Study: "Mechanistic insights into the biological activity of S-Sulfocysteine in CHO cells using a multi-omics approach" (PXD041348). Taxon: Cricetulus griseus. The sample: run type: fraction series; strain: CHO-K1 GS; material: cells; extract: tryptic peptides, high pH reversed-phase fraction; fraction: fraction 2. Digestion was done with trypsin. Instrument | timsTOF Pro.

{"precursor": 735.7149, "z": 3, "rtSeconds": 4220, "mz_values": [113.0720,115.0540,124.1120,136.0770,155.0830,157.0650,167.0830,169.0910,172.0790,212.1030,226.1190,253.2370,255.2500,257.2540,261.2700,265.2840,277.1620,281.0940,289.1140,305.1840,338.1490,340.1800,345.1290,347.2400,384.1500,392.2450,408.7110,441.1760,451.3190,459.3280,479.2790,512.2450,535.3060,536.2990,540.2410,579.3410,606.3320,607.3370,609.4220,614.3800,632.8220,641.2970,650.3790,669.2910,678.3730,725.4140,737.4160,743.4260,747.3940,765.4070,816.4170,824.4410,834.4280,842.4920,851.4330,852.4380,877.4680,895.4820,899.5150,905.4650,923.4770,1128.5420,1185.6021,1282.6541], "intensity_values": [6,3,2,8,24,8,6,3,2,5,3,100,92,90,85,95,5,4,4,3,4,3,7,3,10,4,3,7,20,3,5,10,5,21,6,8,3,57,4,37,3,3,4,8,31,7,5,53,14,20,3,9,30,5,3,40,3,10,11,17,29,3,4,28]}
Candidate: (tmtpro)-SSGAASSAPGGGDGVEYK(tmtpro) - 99%
Formula: C81[13C]14H151N21[15N]4O34 | Calculated monoisotopic mass: 2204.1206 Da | Share of listed intensity explained: 44% | Backbone bonds with an ion: 14 of 17 | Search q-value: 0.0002
Ions assigned: imm(Y) (136.0770), int PGG (212.1030), int APG (226.1190), int PGGGD (384.1500), b1 (392.2450), y1 (451.3190), b2 (479.2790), b3 (536.2990), a4 (579.3410), b4 (607.3370), y2 (614.3800), y10-H2O²⁺ (632.8220), a5 (650.3790), b5 (678.3730), y3-H2O (725.4140), y3 (743.4260), b6-H2O (747.3940), b6 (765.4070), a7 (824.4410), b7-H2O (834.4280), y4 (842.4920), b7 (852.4380), a8 (895.4820), y5 (899.5150), b8-H2O (905.4650), b8 (923.4770), y9 (1185.6021), y10 (1282.6541)